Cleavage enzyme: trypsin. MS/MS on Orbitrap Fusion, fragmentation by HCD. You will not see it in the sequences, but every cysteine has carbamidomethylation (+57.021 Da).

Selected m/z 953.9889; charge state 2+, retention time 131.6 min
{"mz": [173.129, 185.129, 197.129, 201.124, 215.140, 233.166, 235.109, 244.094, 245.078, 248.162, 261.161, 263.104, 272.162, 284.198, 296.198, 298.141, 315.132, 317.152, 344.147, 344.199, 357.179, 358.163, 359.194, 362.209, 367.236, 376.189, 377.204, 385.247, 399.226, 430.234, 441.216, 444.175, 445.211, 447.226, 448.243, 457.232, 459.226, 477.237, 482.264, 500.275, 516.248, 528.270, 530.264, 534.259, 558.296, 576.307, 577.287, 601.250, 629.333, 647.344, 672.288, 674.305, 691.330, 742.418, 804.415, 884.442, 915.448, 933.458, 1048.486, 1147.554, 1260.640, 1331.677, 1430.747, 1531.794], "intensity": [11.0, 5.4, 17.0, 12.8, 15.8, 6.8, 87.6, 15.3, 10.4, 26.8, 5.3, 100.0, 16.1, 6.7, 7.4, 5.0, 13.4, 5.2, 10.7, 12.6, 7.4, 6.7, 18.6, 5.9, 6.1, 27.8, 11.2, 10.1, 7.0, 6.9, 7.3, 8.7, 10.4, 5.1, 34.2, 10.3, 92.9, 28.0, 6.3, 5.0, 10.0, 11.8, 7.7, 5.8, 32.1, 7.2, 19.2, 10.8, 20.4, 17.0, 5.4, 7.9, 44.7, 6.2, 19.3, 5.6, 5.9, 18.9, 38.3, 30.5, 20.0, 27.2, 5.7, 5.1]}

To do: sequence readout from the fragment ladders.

The precursor m/z of 953.9889 at charge 2+ translates to a neutral mass of 1905.963 Da.

Reading from the C-terminal end, the y series starts at water plus a proton (19.018):
y2 248.162: +229.144 = a gap, perhaps K + T
y3 377.204: +129.042 = E
y4 448.243: +71.039 = A
y5 577.287: +129.044 = E
y6 691.330: +114.043 = N
y7 804.415: +113.085 = L/I
y8 933.458: +129.043 = E
y9 1048.486: +115.028 = D
y10 1147.554: +99.068 = V
y11 1260.640: +113.086 = L/I
y12 1331.677: +71.037 = A
y13 1430.747: +99.070 = V
y14 1531.794: +101.047 = T
Beyond the last y ion, up to the whole peptide (MH+): 375.18 = a stretch of undetermined residues

b series, read from the N-terminus, beginning at a proton (1.007):
b2 263.104: +262.097 = a gap, perhaps D + F, or M + M
b3 376.189: +113.085 = L/I
b4 477.237: +101.048 = T
b5 576.307: +99.070 = V
b6 647.344: +71.037 = A

Sequence with mass gaps: [262.097]LTVALVDELNEAE[229.144]. L = Leu or Ile.

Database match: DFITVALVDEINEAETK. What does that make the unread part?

The gap of 262.097 is DF, calculated 262.095.
The gap of 229.144 is TK, calculated 229.143.
Whole peptide: calculated 1905.957 Da, measured 1905.963.

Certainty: 98%
Peaks accounted for: {"173.129": "int(TV-CO)", "185.129": "int(AL)", "197.129": "int(IT-H2O)", "201.124": "int(TV)", "215.140": "int(IT)", "233.166": "int(FI-CO)", "235.109": "a2", "244.094": "int(NE)", "245.078": "int(DE)", "248.162": "y2", "261.161": "int(FI)", "263.104": "b2", "272.162": "int(TVA)", "284.198": "int(VAL)", "315.132": "int(NEA)", "344.147": "int(VDE)", "344.199": "int(FIT-H2O)", "357.179": "int(EIN)", "358.163": "int(DEI)", "359.194": "y3-H2O", "362.209": "int(FIT)", "376.189": "b3", "377.204": "y3", "385.247": "int(ITVA)", "399.226": "int(ALVD)", "430.234": "y4-H2O", "444.175": "int(NEAE)", "448.243": "y4", "457.232": "int(LVDE)", "459.226": "b4-H2O", "477.237": "b4", "558.296": "b5-H2O", "576.307": "b5", "577.287": "y5", "629.333": "b6-H2O", "647.344": "b6", "674.305": "y6-NH3", "691.330": "y6", "742.418": "b7-H2O", "804.415": "y7", "915.448": "y8-H2O", "933.458": "y8", "1048.486": "y9", "1147.554": "y10", "1260.640": "y11", "1331.677": "y12", "1430.747": "y13", "1531.794": "y14"}